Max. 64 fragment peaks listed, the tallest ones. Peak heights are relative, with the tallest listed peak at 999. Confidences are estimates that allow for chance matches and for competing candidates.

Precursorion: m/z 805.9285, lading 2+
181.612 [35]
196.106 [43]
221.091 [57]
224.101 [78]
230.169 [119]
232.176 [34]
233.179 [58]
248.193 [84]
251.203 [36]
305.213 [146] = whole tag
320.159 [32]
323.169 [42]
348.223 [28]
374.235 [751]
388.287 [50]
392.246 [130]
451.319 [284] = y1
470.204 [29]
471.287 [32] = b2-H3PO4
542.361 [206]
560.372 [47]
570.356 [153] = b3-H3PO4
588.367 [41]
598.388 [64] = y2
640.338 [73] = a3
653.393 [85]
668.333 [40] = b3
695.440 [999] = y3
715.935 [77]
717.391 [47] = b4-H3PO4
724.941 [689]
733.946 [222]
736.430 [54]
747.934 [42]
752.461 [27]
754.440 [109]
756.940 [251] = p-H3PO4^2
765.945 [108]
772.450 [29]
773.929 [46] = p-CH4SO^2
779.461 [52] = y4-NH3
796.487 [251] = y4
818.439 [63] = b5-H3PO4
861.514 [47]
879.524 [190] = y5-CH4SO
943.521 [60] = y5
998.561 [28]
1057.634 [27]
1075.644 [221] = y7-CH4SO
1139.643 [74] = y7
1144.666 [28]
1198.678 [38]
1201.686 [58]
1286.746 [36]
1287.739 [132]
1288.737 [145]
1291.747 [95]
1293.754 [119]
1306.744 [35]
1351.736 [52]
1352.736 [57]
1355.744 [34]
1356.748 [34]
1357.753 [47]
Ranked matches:
* (tmtpro)-S(ph)PVM(ox)TPFK(tmtpro) (0.99)
Modifications: a TMTpro tag on the N-terminus, phosphorylation on S1, oxidation on M4 and a TMTpro tag on K8
Elemental formula: C58[13C]14H118N11[15N]4O21PS
Precursor mass error: -0.7 ppm
Intensity explained: 41%
Bond coverage: 6 of 7
Precursor neutral mass: 1609.842 Da
Residues the ladder does not order: P2-V3

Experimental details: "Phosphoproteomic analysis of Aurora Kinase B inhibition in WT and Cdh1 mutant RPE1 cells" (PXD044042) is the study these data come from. Organism of origin: Homo sapiens. Urea lysis, reduction/alkylation, LysC/trypsin digestion, TMT16 labelling, pooling, Fe-NTA phosphopeptide enrichment, StageTip desalting; hrMS2 on Orbitrap Eclipse (flow-through fractionated by basic reverse phase for RTS-SPS-MS3). Digested with trypsin. The measurements used Orbitrap Eclipse as the mass spectrometer and HCD for fragmentation.